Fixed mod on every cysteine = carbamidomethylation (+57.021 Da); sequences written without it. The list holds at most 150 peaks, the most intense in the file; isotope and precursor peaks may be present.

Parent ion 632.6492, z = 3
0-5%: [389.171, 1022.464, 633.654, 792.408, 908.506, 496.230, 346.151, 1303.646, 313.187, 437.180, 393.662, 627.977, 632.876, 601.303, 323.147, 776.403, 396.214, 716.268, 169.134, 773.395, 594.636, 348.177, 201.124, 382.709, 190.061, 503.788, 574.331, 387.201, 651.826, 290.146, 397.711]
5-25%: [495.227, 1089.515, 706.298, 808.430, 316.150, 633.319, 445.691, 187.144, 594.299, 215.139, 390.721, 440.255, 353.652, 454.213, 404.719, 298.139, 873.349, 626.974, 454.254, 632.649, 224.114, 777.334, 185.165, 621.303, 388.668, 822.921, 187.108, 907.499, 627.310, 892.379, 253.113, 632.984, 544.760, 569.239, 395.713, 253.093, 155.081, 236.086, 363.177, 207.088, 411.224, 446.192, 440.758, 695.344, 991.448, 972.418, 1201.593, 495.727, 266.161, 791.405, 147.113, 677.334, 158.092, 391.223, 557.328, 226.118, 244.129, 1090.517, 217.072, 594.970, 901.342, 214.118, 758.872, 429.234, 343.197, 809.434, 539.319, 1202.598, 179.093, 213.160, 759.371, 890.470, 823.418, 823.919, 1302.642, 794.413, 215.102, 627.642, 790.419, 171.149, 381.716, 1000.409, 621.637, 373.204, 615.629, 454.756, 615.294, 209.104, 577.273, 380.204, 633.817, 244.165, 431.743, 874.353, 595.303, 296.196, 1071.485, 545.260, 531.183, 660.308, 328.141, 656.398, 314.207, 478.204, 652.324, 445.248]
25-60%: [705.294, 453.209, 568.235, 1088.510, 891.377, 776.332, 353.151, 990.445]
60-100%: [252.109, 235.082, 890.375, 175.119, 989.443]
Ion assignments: y1 +R = 175.119; y2 +D = 290.146; y3 +Y = 453.209; y4 +D = 568.235; y5 +H = 705.294; y5++ = 353.151; y6 +A = 776.332; y6++ = 388.668; y7 +N = 890.375; y7++ = 445.691; y8 +V = 989.443; y9 +V = 1088.510; y9++ = 544.760; y10 +I = 1201.593; y10++ = 601.303; y11 +T = 1302.642; y11++ = 651.826; y13++ +DV = 758.872; y14++ +K = 822.921; y15+++ +H = 594.636; b2 +NH = 252.109; b3 +K = 380.204; b4 +D = 495.227; b5 +V = 594.299; b6 +T = 695.344; b6++ = 348.177; b7 +I = 808.430; b7++ = 404.719; b8 +V = 907.499; b8++ = 454.254; b9++ +V = 503.788; y1-NH3 = 158.092; y7-NH3 = 873.349; y7-NH3++ = 437.180; y8-NH3 = 972.418; y9-NH3 = 1071.485; b2-NH3 = 235.082; b3-NH3 = 363.177; b4-NH3 = 478.204; b5-NH3 = 577.273; b6-H2O = 677.334; b7-H2O = 790.419; b7-NH3 = 791.405; b7-H2O++ = 395.713; b8-NH3 = 890.470; b8-H2O++ = 445.248; a2 = 224.114; prec-NH3+++ = 626.974; prec+++ = 632.649; int IV-CO = 185.165; int DV-CO = 187.108; int TI-CO = 187.144; int VT = 201.124; int AH = 209.104; int IV = 213.160; int VN = 214.118; int DV = 215.102; int TI = 215.139; int KD = 244.129; int HD = 253.093; int HK = 266.161; int VTI-H2O = 296.196; int DVT-H2O = 298.139; int VVN = 313.187; int VTI = 314.207; int DVT = 316.150; int NAH = 323.147; int KDV = 343.197; int DVTI = 429.234; int HDYD = 531.183; b2-NH3 isotope = 236.086; b2 isotope = 253.113; y5++ isotope = 353.652; y6++ isotope = 389.171; b7-H2O++ isotope = 396.214; y7++ isotope = 446.192; y3 isotope = 454.213; b8++ isotope = 454.756; b4 isotope = 496.230; y9++ isotope = 545.260; y4 isotope = 569.239; y15+++ isotope = 594.970; y15+++ 2nd isotope = 595.303; prec-NH3+++ isotope = 627.310; prec-NH3+++ 2nd isotope = 627.642; prec-NH3+++ 3rd isotope = 627.977; prec+++ isotope = 632.984; prec+++ 2nd isotope = 633.319; prec+++ 3rd isotope = 633.654; y11++ isotope = 652.324; y5 isotope = 706.298; y13++ isotope = 759.371; y6 isotope = 777.334; b7-NH3 isotope = 792.408; b7 isotope = 809.434; y14++ isotope = 823.418; y14++ 2nd isotope = 823.919; y7-NH3 isotope = 874.353; y7 isotope = 891.377; y7 2nd isotope = 892.379; b8 isotope = 908.506; y8 isotope = 990.445; y8 2nd isotope = 991.448; y9 isotope = 1089.515; y9 2nd isotope = 1090.517; y10 isotope = 1202.598; y11 isotope = 1303.646
Putative peptide: NHKDVTIVVNAHDYDR - 99%
Monoisotopic mass: 1894.9286 Da | Error: -1.5 ppm | Matched intensity: 84% | Source protein: Bifunctional purine biosynthesis protein PurH (purH, B6ENA8) | Residues: 140-155 | Measured neutral mass: 1894.926 Da | Residues whose order the peaks leave open: none

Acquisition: The sample was obtained from Aliivibrio salmonicida LFI1238. Recorded for this sample: strain: LFI1238; medium: minimal medium with 1% beta-chitin as sole carbon source; time: mid-exponential phase. The enzyme used for digestion was trypsin. Instrument and fragmentation method: Q Exactive, HCD.